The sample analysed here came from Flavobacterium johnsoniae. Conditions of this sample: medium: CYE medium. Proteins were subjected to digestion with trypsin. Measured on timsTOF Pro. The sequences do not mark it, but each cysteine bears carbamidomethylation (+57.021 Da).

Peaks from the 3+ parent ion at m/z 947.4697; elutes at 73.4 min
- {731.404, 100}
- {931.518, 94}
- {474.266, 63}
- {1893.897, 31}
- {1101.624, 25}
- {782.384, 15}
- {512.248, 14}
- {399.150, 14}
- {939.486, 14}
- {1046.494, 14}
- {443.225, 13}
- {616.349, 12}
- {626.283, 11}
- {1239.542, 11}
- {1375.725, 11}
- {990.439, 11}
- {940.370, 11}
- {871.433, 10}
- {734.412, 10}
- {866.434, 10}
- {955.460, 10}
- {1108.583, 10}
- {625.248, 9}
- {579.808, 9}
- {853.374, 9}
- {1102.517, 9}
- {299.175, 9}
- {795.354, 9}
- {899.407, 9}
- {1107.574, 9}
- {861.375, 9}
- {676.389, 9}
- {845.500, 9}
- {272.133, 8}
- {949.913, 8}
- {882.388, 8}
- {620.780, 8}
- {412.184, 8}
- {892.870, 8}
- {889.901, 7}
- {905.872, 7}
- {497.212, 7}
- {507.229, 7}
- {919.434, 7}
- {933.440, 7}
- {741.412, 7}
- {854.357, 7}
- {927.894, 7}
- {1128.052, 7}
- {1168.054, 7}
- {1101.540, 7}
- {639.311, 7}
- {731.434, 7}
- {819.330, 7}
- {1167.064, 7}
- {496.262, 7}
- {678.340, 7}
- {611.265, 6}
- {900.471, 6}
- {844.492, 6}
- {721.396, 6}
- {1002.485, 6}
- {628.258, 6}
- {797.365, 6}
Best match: NIPDADPESGLGSN[Deamidated]VGSQGLSIGSLPTTR (tentative); else NIPDADPESGLGSNVGSQ[Deamidated]GLSIGSLPTTR (speculative); else NIPDADPESGLGSNVGSQGLSIGSLPTTR via the M+1 peak (speculative); else N[Deamidated]IPDADPESGLGSNVGSQGLSIGSLPTTR (speculative)
Species: Flavobacterium johnsoniae
Observed mass: 2839.387 Da
Fragment matches, assuming the first: 731.404: y7 | 931.518: y9 | 474.266: y4 | 1101.624: y11 | 399.150: internal-PDAD | 626.283: b6 | 625.248: internal-PDADPE | 844.492: y8